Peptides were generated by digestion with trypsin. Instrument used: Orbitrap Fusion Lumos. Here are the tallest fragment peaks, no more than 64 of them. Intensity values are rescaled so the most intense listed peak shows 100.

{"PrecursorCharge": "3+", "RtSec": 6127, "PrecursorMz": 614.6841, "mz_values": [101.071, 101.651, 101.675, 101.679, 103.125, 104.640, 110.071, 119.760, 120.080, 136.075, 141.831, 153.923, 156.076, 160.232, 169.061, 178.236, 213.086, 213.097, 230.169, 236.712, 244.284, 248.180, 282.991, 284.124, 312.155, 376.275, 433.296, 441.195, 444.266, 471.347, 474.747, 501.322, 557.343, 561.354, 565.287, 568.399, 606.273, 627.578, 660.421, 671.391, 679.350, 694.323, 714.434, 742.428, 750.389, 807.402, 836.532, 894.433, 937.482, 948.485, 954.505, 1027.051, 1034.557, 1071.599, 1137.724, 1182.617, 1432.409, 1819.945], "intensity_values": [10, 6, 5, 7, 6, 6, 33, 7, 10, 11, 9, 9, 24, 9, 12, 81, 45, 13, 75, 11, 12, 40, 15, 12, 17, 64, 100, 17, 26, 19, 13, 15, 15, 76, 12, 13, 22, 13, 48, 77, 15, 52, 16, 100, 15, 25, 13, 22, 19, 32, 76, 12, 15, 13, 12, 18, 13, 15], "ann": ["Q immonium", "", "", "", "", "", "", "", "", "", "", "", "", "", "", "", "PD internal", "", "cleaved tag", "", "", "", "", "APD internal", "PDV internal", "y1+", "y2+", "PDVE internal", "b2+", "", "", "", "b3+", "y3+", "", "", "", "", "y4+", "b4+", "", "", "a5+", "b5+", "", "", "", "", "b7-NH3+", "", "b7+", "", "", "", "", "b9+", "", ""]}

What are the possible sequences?
  (+229.16)-VDINAPDVEVQGK(+229.16): 99%

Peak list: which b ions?
b2, b3, b4, b5, b7 and b9.

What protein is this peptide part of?
AHNAK nucleoprotein (AHNAK, A0ABI8ARF9), residues 3295 to 3307.